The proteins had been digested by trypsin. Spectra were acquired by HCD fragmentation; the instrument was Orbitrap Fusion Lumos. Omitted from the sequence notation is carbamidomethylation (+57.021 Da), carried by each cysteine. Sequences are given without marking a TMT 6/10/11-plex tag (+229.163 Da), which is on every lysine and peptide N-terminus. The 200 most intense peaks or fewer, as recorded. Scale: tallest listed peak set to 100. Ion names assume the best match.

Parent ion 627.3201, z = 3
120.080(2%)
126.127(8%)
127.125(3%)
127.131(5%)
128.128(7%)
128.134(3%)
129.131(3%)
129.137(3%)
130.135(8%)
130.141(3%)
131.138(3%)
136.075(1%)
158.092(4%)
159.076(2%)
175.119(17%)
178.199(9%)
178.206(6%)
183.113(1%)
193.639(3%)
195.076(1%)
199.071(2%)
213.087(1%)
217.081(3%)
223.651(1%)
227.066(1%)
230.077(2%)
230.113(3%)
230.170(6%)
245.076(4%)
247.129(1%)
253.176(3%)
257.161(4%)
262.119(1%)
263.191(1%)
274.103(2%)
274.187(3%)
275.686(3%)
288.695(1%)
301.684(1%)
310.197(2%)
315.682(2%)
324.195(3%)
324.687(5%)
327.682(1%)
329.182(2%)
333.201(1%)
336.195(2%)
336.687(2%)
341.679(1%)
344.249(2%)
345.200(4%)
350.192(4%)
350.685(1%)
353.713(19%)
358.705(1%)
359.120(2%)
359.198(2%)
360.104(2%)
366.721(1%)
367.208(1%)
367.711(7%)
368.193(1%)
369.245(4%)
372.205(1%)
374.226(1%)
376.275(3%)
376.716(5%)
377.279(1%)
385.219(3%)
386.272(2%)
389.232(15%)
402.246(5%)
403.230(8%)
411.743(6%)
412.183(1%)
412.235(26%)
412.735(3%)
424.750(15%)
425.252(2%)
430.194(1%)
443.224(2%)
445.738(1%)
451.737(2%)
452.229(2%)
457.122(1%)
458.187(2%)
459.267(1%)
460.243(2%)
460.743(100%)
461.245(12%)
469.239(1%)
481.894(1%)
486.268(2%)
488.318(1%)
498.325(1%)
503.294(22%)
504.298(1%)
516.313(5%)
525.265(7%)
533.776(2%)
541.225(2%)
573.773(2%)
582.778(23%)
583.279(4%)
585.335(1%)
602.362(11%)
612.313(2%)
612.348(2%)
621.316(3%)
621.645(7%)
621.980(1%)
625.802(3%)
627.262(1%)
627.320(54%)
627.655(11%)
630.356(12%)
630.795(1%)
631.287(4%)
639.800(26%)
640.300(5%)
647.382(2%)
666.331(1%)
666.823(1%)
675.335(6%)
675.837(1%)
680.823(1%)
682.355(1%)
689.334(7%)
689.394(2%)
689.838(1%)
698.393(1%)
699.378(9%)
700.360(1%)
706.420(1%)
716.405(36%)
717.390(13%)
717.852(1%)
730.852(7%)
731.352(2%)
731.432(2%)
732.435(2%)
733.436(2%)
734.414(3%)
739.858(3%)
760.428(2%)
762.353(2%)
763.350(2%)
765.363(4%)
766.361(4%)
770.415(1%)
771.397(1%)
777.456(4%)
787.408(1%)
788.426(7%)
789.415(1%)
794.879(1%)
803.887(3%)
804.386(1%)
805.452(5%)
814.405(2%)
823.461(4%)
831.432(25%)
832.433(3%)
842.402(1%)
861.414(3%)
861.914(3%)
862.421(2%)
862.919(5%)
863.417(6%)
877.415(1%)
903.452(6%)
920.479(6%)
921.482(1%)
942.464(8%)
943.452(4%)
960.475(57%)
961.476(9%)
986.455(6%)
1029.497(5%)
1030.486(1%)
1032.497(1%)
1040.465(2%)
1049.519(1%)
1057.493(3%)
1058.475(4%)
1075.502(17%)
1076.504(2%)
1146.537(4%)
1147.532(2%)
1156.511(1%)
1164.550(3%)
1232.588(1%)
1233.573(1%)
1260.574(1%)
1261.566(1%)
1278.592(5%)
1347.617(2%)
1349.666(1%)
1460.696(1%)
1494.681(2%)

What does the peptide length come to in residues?
Residue count: 14.

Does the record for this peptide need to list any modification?
Yes. To be listed: deamidation on N6.

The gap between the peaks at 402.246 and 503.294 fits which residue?
The spacing of 101.048 matches threonine (T), whose residue mass is 101.048.

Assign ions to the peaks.
175.119 = y1, 274.187 = y2, 402.246 = y3, 503.294 = y4, 602.362 = y5, 301.684 = y5++, 716.405 = y6, 358.705 = y6++, 831.432 = y7, 960.475 = y8, 1075.502 = y9, 1146.537 = y10, 573.773 = y10++, 1233.573 = y11, 1347.617 = y12, 1494.681 = y13, 386.272 = b1, 193.639 = b1++, 647.382 = b3, 324.195 = b3++, 734.414 = b4, 367.711 = b4++, 805.452 = b5, 403.230 = b5++, 920.479 = b6, 460.743 = b6++, 1049.519 = b7, 525.265 = b7++, 1164.550 = b8, 582.778 = b8++, 1278.592 = b9, 639.800 = b9++, 689.334 = b10++, 739.858 = b11++, 803.887 = b12++, 158.092 = y1-NH3, 257.161 = y2-NH3, 385.219 = y3-NH3, 486.268 = y4-NH3, 585.335 = y5-NH3, 698.393 = y6-H2O, 699.378 = y6-NH3, 350.192 = y6-NH3++, 814.405 = y7-NH3, 942.464 = y8-H2O, 943.452 = y8-NH3, 1057.493 = y9-H2O, 1058.475 = y9-NH3, 516.313 = b2-NH3, 630.356 = b3-NH3, 315.682 = b3-NH3++, 717.390 = b4-NH3, 359.198 = b4-NH3++, 788.426 = b5-NH3, 903.452 = b6-NH3, 451.737 = b6-H2O++, 452.229 = b6-NH3++, 1032.497 = b7-NH3, 1260.574 = b9-H2O, 630.795 = b9-H2O++, 631.287 = b9-NH3++, 680.823 = b10-NH3++, 1460.696 = b11-H2O, 730.852 = b11-H2O++, 794.879 = b12-H2O++, 706.420 = a4, 777.456 = a5, 621.316 = parent-H2O+++, 621.645 = parent-NH3+++, 627.320 = parent+++, 159.076 = int. SA, 217.081 = int. N[+0.9840]E-CO, 227.066 = int. N[+0.9840]E-H2O, 230.077 = int. DN, 230.113 = int. TQ, 245.076 = int. N[+0.9840]E, 262.119 = int. FN, 274.103 = int. SAN[+0.9840], 329.182 = int. VTQ, 359.120 = int. EDN, 360.104 = int. N[+0.9840]ED, 430.194 = int. DNVT, 443.224 = int. NVTQ, 458.187 = int. EDNV, 120.080 = imm(F), 230.170 = whole tag, 126.127 = reporter ion, 127.125 = reporter ion, 127.131 = reporter ion, 128.128 = reporter ion, 128.134 = reporter ion, 129.131 = reporter ion, 129.137 = reporter ion, 130.135 = reporter ion, 130.141 = reporter ion, 131.138 = reporter ion, 461.245 = b6++ isotope, 504.298 = y4 isotope, 583.279 = b8++ isotope, 621.980 = parent-NH3+++ isotope, 627.655 = parent+++ isotope, 640.300 = b9++ isotope, 689.838 = b10++ isotope, 731.352 = b11-H2O++ isotope, 804.386 = b12++ isotope, 832.433 = y7 isotope, 921.482 = b6 isotope, 961.476 = y8 isotope, 1076.504 = y9 isotope, 1147.532 = y10 isotope

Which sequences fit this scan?
RFNSAN[+0.9840]EDNVTQVR
Est. probability: 99%